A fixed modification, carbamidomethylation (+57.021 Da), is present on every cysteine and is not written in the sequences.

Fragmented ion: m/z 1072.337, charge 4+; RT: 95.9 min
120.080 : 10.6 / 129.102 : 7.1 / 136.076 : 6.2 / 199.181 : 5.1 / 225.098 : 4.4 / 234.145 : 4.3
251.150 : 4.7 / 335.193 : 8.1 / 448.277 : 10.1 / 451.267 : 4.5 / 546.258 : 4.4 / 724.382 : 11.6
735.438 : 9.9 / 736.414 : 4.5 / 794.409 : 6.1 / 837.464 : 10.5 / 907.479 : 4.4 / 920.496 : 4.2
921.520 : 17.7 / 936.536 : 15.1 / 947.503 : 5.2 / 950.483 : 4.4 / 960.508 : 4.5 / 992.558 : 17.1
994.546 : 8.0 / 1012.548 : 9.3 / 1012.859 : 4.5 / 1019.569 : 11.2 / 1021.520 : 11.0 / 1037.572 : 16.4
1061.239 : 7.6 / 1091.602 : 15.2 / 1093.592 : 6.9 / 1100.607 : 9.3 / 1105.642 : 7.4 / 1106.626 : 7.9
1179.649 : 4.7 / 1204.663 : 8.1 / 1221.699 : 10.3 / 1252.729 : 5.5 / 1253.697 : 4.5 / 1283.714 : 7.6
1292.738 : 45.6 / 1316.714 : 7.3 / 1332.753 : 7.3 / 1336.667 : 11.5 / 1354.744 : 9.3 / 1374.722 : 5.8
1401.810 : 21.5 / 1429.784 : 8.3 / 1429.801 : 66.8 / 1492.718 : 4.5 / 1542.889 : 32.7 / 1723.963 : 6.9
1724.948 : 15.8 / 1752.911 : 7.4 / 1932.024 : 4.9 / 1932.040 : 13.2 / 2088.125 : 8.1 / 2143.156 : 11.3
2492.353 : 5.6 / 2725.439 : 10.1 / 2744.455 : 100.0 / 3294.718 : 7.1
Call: LLSHCLLVTLAAHLPAEFTPAVHASLDK[+27.9949]FLASVSTVLTSK
Match probability: 0.75
Not ruled out: LLSHCLLVTLAAHLPAEFTPAVHAS[+27.9949]LDKFLASVSTVLTSK (confidence 0.10); something else (confidence 0.15)
The peaks do not settle the modification site.
Observed mass: 4285.319 Da
Peak identities, assuming the first:
120.080 : 10.6 "F immonium" / 129.102 : 7.1 "y1-H2O" / 136.076 : 6.2 "?" / 199.181 : 5.1 "a2" / 225.098 : 4.4 "internal SH" / 234.145 : 4.3 "y2"
251.150 : 4.7 "internal HL" / 335.193 : 8.1 "y3" / 448.277 : 10.1 "y4" / 451.267 : 4.5 "b4" / 546.258 : 4.4 "internal PAEFT" / 724.382 : 11.6 "b6"
735.438 : 9.9 "y7" / 736.414 : 4.5 "?" / 794.409 : 6.1 "?" / 837.464 : 10.5 "b7" / 907.479 : 4.4 "?" / 920.496 : 4.2 "b17++"
921.520 : 17.7 "y9" / 936.536 : 15.1 "b8" / 947.503 : 5.2 "?" / 950.483 : 4.4 "?" / 960.508 : 4.5 "?" / 992.558 : 17.1 "y10"
994.546 : 8.0 "?" / 1012.548 : 9.3 "?" / 1012.859 : 4.5 "?" / 1019.569 : 11.2 "b9-H2O" / 1021.520 : 11.0 "?" / 1037.572 : 16.4 "b9"
1061.239 : 7.6 "b29+++" / 1091.602 : 15.2 "y21-NH3++" / 1093.592 : 6.9 "?" / 1100.607 : 9.3 "?" / 1105.642 : 7.4 "y11" / 1106.626 : 7.9 "?"
1179.649 : 4.7 "?" / 1204.663 : 8.1 "?" / 1221.699 : 10.3 "b11" / 1252.729 : 5.5 "y12" / 1253.697 : 4.5 "?" / 1283.714 : 7.6 "?"
1292.738 : 45.6 "b12" / 1316.714 : 7.3 "b25-H2O++" / 1332.753 : 7.3 "?" / 1336.667 : 11.5 "?" / 1354.744 : 9.3 "?" / 1374.722 : 5.8 "?"
1401.810 : 21.5 "a13" / 1429.784 : 8.3 "?" / 1429.801 : 66.8 "b13" / 1492.718 : 4.5 "?" / 1542.889 : 32.7 "b14" / 1723.963 : 6.9 "y16"
1724.948 : 15.8 "?" / 1752.911 : 7.4 "?" / 1932.024 : 4.9 "?" / 1932.040 : 13.2 "y18" / 2088.125 : 8.1 "b19" / 2143.156 : 11.3 "?"
2492.353 : 5.6 "b23" / 2725.439 : 10.1 "?" / 2744.455 : 100.0 "y26" / 3294.718 : 7.1 "b30"

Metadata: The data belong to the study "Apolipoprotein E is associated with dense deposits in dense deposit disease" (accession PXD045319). The sample originates from Homo sapiens. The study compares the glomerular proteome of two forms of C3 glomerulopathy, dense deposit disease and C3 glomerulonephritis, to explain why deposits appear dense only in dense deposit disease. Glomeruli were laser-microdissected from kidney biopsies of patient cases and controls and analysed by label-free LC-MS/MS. The sample: material: laser-microdissected glomeruli (FFPE kidney biopsy). Proteins were subjected to digestion with trypsin.